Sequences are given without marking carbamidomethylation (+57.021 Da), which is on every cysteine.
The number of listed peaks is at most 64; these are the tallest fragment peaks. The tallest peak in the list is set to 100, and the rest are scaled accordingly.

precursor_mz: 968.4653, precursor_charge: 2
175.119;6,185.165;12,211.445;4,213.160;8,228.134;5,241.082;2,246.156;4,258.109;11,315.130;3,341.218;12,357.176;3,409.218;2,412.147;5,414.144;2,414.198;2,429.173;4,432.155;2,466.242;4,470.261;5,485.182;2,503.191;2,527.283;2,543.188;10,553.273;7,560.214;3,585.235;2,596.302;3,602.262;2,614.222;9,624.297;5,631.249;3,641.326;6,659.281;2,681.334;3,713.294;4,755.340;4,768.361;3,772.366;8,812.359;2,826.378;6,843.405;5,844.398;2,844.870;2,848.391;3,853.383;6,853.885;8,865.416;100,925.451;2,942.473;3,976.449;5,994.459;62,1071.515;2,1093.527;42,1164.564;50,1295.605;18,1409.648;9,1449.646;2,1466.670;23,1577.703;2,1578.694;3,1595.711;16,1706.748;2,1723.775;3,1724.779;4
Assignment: IVQEGNMAVEPSQSGYAR, high, 99%
Modified residues: none; Elemental formula: C81H130N24O29S; Monoisotopic mass: 1934.9156 Da; Intensity explained: 89%; From protein: Type VI secretion system contractile sheath large subunit (tssC, Q0JYF9); Organism: Cupriavidus necator; Precursor neutral mass: 1934.916 Da
Fragment matches: y1 = 175.119, a2 = 185.165, b2 = 213.160, int VQ = 228.134, y2 = 246.156, int QE = 258.109, int QEG = 315.130, b3 = 341.218, int VQE = 357.176, y3 = 409.218, int VQEG = 414.198, int QEGN = 429.173, int EGNM = 432.155, y4 = 466.242, b4 = 470.261, b5 = 527.283, y5 = 553.273, b6-NH3 = 624.297, b6 = 641.326, y6 = 681.334, b7-NH3 = 755.340, y7 = 768.361, b7 = 772.366, b8-NH3 = 826.378, b8 = 843.405, y8-NH3 = 848.391, y16-H2O²⁺ = 853.383, y16-H2O²⁺ iso1 = 853.885, y8 = 865.416, b9-NH3 = 925.451, b9 = 942.473, y9-H2O = 976.449, y9 = 994.459, b10 = 1071.515, y10 = 1093.527, y11 = 1164.564, y12 = 1295.605, y13 = 1409.648, y14-NH3 = 1449.646, y14 = 1466.670, y15-H2O = 1577.703, y15-NH3 = 1578.694, y15 = 1595.711, y16-NH3 = 1706.748, y16 = 1723.775, y16 iso1 = 1724.779

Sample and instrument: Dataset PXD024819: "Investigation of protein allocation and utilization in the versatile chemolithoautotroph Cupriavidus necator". Species: Cupriavidus necator H16. Bead-beating lysis in urea/TEAB, DTT reduction, chloroacetamide alkylation, Lys-C and trypsin digestion, SPE cleanup; nanoLC C18 (50 cm) 90 min gradient on Q Exactive HF, data-dependent top-8 acquisition, label-free. Recorded for this sample: strain: H16 (DSM 428); genome: GCA_000009285.2; material: whole cells; setting: chemostat steady state; medium: minimal medium, ammonium limitation (fructose carbon source); dilution rate: 0.25 per hour. Proteins were digested with trypsin. The peptide ions were fragmented by HCD; the mass spectrometer was Q Exactive HF.